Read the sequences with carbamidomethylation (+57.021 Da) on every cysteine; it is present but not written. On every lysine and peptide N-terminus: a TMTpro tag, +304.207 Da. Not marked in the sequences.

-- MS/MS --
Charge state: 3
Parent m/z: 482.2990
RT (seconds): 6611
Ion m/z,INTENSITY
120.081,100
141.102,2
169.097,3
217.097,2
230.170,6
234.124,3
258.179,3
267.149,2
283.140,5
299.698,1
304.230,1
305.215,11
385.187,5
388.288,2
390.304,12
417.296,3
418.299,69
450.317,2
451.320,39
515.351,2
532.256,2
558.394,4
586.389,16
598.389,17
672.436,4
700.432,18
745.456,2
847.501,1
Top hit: LPANFFK - confident
Intensity explained: 91%
Taxon: Homo sapiens
Precursor neutral mass: 1443.875 Da
Fragment annotation:
451.32: y1
598.39: y2
299.70: y2^2+
745.46: y3
418.30: b1
515.35: b2
586.39: b3
700.43: b4
847.50: b5
390.30: a1
558.39: a3
672.44: a4
141.10: int. PA-CO
169.10: int. PA
283.14: int. PAN
120.08: imm(F)
305.22: whole tag

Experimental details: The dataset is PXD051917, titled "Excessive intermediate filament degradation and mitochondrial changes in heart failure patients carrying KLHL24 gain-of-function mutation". The sample was prepared from Homo sapiens. Peptides were generated by digestion with trypsin. MS instrument: Orbitrap Exploris 480 | fragmentation: HCD.